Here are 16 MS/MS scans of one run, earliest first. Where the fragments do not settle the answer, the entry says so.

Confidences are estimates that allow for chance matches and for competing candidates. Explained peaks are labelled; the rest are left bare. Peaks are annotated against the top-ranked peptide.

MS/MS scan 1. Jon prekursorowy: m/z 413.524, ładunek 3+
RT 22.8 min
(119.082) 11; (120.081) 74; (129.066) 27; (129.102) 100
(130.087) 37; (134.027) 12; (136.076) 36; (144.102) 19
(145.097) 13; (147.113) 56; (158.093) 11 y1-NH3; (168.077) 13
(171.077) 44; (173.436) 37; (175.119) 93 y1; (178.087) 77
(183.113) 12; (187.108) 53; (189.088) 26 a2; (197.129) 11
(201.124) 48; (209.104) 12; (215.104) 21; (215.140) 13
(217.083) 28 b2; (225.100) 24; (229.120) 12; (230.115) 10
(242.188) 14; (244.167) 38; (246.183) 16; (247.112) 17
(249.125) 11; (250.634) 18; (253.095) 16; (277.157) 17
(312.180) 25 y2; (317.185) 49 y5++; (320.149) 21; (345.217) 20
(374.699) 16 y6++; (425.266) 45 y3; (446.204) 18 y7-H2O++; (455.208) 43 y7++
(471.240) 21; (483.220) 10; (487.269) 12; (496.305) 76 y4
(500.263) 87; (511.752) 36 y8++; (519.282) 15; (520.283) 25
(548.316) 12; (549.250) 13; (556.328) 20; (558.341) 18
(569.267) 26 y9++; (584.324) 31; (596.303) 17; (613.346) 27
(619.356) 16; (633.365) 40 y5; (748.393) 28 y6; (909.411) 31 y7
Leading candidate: TDLC[+58.0055]DHALHR
Reliability: 0.90

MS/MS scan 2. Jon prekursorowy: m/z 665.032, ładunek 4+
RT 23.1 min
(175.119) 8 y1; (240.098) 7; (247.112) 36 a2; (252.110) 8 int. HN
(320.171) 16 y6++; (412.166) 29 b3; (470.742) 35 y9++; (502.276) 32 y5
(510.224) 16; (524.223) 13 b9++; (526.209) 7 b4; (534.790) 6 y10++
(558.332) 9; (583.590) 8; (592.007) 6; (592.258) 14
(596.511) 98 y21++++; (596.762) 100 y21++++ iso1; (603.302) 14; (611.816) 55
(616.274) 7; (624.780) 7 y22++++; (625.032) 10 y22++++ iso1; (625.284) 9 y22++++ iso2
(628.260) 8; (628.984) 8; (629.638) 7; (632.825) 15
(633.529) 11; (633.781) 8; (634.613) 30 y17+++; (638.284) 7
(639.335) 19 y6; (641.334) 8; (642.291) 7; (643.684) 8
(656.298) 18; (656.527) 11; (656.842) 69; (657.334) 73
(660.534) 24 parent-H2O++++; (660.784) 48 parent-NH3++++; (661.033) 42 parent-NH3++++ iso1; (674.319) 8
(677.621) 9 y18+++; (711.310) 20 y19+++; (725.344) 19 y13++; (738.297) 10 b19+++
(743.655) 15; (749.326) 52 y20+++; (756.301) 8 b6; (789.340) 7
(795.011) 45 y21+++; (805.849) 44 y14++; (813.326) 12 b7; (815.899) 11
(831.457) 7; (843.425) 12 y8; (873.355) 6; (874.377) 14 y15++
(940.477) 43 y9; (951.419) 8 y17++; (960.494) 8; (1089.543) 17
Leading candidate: C[+58.0055]LHNTEGPHC[+58.0055]GYC[+58.0055]KPGFHGQAAR
Reliability: 0.90

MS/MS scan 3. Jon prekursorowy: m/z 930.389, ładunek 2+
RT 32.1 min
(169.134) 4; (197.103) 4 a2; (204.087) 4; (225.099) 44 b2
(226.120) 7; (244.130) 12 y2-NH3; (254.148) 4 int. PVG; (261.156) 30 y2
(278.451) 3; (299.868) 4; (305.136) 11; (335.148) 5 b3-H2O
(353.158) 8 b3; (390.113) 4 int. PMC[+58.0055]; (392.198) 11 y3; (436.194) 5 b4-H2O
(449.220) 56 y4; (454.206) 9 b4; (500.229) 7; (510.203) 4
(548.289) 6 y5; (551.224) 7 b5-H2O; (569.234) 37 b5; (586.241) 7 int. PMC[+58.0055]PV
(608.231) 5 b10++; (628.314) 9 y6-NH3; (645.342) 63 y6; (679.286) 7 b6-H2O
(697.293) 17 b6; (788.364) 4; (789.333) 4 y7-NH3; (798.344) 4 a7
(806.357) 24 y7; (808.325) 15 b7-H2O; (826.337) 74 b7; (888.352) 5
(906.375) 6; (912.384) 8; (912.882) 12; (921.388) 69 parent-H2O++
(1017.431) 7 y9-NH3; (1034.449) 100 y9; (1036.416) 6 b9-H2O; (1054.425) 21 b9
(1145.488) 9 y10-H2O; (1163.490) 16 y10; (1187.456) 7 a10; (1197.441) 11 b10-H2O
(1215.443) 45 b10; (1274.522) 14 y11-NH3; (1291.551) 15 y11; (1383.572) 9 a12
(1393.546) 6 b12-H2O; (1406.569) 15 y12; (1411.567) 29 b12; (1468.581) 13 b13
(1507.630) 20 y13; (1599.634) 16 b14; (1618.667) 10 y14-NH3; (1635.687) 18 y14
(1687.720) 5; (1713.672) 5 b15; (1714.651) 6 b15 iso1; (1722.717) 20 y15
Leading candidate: HSQTDQEPMC[+58.0055]PVGMNK
Reliability: 0.90

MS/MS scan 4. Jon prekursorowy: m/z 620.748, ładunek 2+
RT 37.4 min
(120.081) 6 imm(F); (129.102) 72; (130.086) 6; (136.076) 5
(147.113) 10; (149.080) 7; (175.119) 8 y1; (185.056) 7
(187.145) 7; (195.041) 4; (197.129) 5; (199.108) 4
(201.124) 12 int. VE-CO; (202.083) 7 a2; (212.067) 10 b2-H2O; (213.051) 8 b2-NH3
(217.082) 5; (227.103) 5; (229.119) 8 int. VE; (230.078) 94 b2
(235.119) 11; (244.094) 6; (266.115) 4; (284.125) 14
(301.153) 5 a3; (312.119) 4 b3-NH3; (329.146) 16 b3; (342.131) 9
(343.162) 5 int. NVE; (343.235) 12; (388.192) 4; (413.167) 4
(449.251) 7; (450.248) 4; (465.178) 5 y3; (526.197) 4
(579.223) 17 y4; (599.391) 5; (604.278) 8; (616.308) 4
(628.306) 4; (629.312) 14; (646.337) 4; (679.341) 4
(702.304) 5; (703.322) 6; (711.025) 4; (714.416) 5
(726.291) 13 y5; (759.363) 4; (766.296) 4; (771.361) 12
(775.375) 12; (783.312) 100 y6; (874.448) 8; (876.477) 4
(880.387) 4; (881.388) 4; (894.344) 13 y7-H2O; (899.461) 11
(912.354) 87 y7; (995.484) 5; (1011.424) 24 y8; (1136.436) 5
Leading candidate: DNVEGFNC[+58.0055]ER
Reliability: 0.90

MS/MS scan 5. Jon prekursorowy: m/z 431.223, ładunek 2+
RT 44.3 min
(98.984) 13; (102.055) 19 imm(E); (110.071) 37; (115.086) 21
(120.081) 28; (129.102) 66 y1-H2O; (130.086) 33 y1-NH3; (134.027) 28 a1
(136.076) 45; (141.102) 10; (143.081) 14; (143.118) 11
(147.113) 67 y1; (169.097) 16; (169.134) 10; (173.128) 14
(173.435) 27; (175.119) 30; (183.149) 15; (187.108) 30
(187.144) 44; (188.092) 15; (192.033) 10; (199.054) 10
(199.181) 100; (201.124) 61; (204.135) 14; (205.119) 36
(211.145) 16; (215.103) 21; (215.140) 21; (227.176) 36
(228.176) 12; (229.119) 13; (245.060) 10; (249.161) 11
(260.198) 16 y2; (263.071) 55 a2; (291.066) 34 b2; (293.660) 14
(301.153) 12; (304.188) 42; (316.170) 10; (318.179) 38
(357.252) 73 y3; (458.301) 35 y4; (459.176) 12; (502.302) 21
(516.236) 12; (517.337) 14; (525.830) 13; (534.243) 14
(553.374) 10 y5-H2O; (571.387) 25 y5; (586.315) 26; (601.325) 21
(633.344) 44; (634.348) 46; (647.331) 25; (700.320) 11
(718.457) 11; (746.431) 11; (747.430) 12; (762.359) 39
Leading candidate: C[+58.0055]ELTPLK
Reliability: 0.90

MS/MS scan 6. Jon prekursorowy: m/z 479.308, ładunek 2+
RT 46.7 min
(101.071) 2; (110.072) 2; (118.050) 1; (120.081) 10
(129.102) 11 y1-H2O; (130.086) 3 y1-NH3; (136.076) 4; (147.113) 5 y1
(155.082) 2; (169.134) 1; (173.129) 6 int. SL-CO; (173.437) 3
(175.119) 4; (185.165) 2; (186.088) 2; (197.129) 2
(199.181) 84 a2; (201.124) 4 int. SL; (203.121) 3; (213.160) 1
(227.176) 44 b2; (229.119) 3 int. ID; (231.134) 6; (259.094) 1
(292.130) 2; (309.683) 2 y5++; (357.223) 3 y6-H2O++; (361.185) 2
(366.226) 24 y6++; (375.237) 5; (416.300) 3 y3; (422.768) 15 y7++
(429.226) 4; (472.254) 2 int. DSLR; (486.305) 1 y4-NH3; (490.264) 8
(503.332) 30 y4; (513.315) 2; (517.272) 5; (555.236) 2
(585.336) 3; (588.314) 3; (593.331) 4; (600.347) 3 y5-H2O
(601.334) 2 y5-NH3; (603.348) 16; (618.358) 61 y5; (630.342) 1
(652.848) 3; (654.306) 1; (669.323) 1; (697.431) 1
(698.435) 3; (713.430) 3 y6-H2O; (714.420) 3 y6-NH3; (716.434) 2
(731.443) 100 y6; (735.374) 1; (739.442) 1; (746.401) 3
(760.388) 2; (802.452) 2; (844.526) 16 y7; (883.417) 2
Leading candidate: LLIDSLRK
Reliability: 0.99
PTMs: none
Backbone bonds with an ion: 6 of 7
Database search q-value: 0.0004
Residues the ladder does not order: L6-R7

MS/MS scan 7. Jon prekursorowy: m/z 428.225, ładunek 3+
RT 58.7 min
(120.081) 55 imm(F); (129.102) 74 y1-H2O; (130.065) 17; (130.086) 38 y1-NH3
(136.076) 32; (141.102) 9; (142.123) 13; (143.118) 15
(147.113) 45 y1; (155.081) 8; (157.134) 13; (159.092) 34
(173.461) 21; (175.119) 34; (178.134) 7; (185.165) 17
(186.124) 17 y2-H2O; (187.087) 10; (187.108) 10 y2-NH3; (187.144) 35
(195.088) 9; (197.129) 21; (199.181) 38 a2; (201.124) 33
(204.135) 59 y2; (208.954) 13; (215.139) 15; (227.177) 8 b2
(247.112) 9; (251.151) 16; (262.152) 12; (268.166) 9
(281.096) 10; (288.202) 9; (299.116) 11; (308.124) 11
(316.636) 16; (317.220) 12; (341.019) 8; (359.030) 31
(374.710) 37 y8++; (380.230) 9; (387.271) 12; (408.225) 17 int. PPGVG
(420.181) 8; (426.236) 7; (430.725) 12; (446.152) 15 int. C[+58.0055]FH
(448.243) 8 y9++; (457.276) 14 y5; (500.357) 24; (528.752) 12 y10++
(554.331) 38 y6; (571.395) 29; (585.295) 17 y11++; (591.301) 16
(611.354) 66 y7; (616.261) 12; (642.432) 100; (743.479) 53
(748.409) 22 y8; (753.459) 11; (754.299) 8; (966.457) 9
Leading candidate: ILC[+58.0055]FHGPPGVGK
Reliability: 0.90

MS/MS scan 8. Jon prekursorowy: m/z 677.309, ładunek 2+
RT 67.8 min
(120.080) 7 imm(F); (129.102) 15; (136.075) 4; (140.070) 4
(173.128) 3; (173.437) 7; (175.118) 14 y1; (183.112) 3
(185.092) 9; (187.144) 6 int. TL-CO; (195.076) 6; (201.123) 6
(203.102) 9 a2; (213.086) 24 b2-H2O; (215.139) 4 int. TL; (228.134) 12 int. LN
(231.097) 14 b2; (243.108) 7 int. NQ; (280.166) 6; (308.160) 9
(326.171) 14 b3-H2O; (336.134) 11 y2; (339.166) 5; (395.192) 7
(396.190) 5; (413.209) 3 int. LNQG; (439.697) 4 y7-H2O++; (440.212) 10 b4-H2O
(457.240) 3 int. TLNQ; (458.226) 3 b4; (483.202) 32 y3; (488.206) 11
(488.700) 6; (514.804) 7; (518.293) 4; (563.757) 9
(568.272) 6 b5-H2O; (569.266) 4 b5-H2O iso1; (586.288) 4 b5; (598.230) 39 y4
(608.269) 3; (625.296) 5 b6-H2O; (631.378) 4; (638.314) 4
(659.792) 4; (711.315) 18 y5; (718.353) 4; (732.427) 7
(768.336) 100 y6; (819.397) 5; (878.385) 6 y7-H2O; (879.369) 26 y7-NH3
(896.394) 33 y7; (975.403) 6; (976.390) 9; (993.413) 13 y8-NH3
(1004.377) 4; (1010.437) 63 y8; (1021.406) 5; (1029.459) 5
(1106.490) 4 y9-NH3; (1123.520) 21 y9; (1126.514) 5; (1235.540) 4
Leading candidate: ETLNQGLDFC[+58.0055]R
Reliability: 0.90

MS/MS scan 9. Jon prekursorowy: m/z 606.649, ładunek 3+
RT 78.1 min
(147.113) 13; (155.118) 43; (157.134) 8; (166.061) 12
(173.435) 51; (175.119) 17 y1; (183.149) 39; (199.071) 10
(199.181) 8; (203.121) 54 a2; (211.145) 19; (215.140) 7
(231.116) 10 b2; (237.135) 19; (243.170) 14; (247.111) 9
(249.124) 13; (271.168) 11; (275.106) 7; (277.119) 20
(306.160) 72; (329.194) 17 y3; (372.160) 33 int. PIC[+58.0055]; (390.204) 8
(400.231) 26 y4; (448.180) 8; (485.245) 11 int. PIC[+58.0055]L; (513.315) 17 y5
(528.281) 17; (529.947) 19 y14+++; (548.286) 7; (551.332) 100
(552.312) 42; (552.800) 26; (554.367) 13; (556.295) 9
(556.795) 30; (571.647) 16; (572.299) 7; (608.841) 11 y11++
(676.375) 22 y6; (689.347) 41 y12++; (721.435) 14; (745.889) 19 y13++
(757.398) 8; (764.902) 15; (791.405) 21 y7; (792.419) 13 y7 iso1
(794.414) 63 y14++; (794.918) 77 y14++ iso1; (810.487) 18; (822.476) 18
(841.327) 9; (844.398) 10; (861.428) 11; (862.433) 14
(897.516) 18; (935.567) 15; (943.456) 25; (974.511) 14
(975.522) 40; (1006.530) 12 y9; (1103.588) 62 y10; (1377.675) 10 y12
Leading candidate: VMPIC[+58.0055]LPSKDYIAPGR
Reliability: 0.90

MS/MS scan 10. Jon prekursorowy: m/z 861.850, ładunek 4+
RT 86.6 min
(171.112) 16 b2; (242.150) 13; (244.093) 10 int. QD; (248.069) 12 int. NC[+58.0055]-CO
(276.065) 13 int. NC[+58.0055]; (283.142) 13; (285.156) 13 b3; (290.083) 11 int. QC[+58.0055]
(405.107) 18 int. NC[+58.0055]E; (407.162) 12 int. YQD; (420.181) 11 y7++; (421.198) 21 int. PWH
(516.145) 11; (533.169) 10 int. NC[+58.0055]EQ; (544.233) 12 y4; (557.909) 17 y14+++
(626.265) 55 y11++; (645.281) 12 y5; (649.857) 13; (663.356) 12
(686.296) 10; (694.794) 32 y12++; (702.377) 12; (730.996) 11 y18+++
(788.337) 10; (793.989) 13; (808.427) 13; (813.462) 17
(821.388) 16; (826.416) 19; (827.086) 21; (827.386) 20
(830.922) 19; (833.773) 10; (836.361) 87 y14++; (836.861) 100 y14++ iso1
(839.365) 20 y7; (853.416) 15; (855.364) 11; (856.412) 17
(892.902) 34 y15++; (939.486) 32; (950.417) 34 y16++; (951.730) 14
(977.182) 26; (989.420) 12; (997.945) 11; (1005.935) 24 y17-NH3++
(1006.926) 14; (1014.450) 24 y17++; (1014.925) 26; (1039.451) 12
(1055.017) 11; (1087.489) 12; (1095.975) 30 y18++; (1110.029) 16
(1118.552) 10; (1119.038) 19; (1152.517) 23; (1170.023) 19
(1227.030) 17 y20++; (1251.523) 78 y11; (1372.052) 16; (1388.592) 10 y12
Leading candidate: GLNC[+58.0055]EQC[+58.0055]QDFYQDLPWHPAEDGHTHAC[+58.0055]R
Reliability: 0.90

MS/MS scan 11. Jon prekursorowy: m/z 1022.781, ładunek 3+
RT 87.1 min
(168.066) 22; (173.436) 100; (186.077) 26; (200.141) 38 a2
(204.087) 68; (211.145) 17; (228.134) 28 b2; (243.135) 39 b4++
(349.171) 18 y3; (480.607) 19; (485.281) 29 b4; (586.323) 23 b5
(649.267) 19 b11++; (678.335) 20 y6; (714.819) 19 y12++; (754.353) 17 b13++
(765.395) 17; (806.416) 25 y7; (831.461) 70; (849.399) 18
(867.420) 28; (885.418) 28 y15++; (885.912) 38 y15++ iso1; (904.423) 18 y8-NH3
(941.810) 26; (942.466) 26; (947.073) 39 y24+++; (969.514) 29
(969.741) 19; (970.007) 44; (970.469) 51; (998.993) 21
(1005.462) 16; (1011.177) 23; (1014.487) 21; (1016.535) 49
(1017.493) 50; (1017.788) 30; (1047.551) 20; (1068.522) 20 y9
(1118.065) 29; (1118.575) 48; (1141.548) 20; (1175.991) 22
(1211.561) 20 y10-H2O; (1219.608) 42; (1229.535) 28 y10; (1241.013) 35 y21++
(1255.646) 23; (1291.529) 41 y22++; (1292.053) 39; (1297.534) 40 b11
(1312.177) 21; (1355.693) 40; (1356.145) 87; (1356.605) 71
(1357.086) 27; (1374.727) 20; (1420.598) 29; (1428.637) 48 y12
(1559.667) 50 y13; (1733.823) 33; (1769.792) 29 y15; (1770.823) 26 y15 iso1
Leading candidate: NLKETMC[+58.0055]SSMNPIMAQC[+58.0055]FDKSELSDK
Reliability: 0.90

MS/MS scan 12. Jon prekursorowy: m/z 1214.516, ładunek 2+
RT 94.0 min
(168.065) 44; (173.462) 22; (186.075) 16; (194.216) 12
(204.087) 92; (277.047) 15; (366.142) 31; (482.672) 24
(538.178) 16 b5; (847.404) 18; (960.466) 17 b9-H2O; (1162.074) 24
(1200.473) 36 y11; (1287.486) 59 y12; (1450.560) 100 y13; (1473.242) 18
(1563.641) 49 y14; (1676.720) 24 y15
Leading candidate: YSDGDLTLIYSGGDEC[+58.0055]SSGFQR
Reliability: 0.90

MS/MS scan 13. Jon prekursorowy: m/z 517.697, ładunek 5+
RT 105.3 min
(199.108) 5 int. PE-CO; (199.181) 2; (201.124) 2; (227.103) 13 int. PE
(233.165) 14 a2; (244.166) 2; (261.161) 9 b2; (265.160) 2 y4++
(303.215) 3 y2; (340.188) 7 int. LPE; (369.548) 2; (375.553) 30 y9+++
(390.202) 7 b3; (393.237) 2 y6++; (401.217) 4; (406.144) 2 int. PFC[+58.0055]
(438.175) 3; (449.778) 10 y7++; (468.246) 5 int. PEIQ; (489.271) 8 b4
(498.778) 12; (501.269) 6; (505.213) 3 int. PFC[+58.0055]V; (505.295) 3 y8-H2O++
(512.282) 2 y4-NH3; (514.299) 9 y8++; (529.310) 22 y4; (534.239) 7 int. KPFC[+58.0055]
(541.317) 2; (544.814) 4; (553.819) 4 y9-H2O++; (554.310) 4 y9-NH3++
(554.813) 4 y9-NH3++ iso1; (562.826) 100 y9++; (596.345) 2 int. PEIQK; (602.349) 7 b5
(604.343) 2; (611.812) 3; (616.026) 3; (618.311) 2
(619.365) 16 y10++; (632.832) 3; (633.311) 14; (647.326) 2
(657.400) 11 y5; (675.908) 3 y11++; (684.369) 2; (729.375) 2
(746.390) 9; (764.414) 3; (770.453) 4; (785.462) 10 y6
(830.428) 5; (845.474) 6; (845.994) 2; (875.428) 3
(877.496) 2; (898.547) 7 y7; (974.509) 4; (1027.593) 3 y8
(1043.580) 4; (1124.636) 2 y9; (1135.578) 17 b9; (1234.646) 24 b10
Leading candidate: FLEVIKPFC[+58.0055]VILPEIQKPERK
Reliability: 0.90

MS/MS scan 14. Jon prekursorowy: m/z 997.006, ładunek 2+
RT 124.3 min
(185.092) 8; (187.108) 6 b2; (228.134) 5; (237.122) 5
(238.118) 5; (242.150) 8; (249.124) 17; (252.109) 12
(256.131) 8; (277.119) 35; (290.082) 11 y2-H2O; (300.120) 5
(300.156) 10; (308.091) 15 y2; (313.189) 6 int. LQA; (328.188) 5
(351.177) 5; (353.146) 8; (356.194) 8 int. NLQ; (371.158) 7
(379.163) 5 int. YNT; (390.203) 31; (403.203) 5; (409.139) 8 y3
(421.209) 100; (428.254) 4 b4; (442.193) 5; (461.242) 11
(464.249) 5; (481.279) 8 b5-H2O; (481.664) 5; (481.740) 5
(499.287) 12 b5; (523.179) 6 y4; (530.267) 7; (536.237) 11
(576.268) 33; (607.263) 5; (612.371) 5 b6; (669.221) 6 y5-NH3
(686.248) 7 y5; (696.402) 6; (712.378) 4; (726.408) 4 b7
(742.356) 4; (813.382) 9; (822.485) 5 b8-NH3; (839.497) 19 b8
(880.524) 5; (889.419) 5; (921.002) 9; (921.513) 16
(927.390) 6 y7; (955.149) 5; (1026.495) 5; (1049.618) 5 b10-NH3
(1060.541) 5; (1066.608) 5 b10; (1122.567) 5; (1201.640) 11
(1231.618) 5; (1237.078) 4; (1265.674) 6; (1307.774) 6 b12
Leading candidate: SVLQAINLQVQIYNTC[+58.0055]Q
Reliability: 0.90

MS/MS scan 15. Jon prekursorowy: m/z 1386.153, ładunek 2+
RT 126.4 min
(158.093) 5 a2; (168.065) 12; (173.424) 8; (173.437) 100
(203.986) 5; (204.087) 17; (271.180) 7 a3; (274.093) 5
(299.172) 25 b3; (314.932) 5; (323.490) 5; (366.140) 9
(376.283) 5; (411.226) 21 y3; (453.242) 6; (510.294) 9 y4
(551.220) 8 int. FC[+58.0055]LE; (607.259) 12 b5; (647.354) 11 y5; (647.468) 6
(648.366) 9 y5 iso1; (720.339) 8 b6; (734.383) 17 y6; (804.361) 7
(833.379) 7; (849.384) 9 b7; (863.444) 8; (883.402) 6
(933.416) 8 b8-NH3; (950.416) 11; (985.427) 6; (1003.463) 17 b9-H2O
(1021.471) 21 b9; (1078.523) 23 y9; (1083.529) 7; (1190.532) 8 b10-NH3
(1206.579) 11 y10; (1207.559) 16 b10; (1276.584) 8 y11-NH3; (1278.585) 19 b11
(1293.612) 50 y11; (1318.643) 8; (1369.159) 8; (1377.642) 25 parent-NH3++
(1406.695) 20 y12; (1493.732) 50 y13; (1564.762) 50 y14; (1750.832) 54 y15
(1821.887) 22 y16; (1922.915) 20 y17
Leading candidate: NALFC[+58.0055]LETAWASISQSQESHVYTK
Reliability: 0.90

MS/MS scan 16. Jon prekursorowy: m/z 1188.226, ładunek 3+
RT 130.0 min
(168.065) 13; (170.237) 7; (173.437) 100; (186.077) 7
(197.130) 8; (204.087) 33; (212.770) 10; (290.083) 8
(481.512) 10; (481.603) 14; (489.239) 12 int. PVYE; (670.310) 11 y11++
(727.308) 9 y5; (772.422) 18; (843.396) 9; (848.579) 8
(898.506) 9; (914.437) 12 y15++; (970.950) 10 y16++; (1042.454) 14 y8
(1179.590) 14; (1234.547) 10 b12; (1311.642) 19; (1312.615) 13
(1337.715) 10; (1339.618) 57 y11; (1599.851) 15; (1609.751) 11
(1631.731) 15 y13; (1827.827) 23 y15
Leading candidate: C[+58.0055]GPPPPIDNGDITSLSLPVYEPLSSVEYQC[+58.0055]QK
Reliability: 0.60

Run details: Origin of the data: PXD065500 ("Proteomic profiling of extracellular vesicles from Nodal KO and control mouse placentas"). Species of origin: Mus musculus. Experimental condition: material: placental extracellular vesicles; time: embryonic day 10.5; extract: size exclusion chromatography EVs, gel band. The protease used was trypsin. Spectra from Orbitrap Fusion.